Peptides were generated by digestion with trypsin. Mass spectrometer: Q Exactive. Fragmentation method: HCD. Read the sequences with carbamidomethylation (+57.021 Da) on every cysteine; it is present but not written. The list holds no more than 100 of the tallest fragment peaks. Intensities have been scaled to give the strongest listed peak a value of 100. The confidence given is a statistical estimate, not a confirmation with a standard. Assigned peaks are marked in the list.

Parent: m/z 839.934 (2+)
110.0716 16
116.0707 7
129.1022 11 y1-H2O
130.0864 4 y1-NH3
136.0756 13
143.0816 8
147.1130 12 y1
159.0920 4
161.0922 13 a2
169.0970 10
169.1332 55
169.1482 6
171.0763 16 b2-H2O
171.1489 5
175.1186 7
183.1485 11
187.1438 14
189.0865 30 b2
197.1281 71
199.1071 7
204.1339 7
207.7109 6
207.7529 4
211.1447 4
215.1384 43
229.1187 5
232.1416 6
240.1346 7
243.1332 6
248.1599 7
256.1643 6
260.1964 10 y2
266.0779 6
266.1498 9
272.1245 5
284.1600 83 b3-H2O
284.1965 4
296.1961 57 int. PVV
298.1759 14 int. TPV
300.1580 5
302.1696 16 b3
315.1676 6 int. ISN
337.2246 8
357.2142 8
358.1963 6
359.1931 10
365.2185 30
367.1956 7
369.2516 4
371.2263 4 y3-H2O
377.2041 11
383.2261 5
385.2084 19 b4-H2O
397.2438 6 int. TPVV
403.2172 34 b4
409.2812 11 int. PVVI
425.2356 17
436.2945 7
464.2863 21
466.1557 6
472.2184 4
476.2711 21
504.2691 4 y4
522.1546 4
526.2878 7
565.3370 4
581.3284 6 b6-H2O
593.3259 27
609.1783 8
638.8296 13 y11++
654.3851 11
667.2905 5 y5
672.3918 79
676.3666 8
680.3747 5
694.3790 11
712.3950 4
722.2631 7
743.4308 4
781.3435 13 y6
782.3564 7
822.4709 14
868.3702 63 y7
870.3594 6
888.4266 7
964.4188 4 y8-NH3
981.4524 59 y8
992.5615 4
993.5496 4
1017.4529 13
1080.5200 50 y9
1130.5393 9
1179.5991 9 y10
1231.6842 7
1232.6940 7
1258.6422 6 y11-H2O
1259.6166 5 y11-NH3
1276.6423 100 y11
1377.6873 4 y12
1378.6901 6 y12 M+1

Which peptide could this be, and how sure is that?
STLTPVVISNM[+31.9898]DEIK (confidence 0.90)

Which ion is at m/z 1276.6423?
The signal at m/z 1276.6423 is annotated y11: the last 11 residues (PVVISNMDEIK), charge 1+.

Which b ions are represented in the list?
b2, b3 and b4.

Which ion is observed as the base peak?
It is y11 at m/z 1276.6423: the last 11 residues (PVVISNMDEIK), charge 1+.

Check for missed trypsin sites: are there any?
Count: 0.